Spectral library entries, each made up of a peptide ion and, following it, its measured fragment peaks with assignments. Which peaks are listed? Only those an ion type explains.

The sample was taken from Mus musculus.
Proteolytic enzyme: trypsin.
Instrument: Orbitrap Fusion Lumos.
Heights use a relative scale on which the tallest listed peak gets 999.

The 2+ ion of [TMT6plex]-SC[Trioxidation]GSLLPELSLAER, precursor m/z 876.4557
'158.092' '230' = y1-NH3
'175.118' '956' = y1
'230.170' '790' = intact tag
'258.144' '138' = int. GSL
'289.207' '236' = a1
'317.201' '490' = b1
'340.187' '235' = int. LPE
'612.252' '208' = b4
'688.398' '427' = y6
'697.337' '473' = a5
'725.333' '417' = b5
'810.422' '386' = a6
'838.416' '993' = b6
'914.494' '351' = y8
'1064.511' '277' = b8
'1284.714' '999' = y12
'1435.711' '200' = y13
Confidence: 90%

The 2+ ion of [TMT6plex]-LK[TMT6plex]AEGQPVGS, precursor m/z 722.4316
'169.134' '151' = int. PV-CO
'197.128' '103' = int. PV
'230.170' '157' = intact tag
'244.129' '11' = y3-H2O
'254.150' '29' = int. PVG
'262.140' '21' = y3
'315.259' '25' = a1
'343.254' '44' = b1
'359.192' '71' = y4
'591.866' '128' = b7++
'641.400' '110' = b8++
'672.517' '21' = a2
'700.512' '47' = b2
'743.553' '15' = a3
'771.548' '29' = b3
'872.596' '25' = a4
'900.590' '54' = b4
'957.612' '224' = b5
'1057.676' '583' = a6
'1067.660' '29' = b6-H2O
'1085.671' '999' = b6
'1263.779' '12' = b8-H2O
'1338.813' '29' = b9
Confidence: 99%

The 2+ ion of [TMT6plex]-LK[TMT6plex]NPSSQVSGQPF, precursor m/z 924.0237
'166.086' '98' = y1
'187.107' '62' = int. VS
'230.170' '404' = intact tag
'263.138' '851' = y2
'315.258' '79' = a1
'343.254' '73' = b1
'534.337' '74' = b6-H2O++
'543.339' '243' = b6++
'598.361' '119' = b7-H2O++
'607.368' '999' = b7++
'656.902' '498' = b8++
'691.413' '116' = b9-H2O++
'700.418' '263' = b9++
'700.513' '137' = b2
'719.923' '78' = b10-H2O++
'728.928' '181' = b10++
'784.441' '94' = b11-NH3++
'786.560' '96' = a3
'792.958' '347' = b11++
'814.554' '441' = b3
'1213.725' '250' = b7
'1399.839' '96' = b9
'1456.848' '104' = b10
Confidence: 99%

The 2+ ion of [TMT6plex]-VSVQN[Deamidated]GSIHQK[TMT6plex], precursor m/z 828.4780
'110.071' '54' = immonium H
'230.170' '999' = intact tag
'266.125' '43' = int. HQ
'301.243' '168' = a1
'329.238' '175' = b1
'376.276' '423' = y1
'388.277' '41' = a2
'416.271' '261' = b2
'487.307' '42' = y2-NH3
'487.346' '54' = a3
'504.335' '275' = y2
'515.340' '156' = b3
'615.403' '61' = a4
'641.394' '234' = y3
'643.399' '129' = b4
'758.427' '397' = b5
'874.488' '37' = a7
'898.533' '422' = y6
'902.482' '94' = b7
'987.567' '59' = a8
'1013.561' '169' = y7
'1015.564' '94' = b8
'1141.618' '40' = y8
'1152.621' '53' = b9
'1327.721' '117' = y10
Confidence: 99%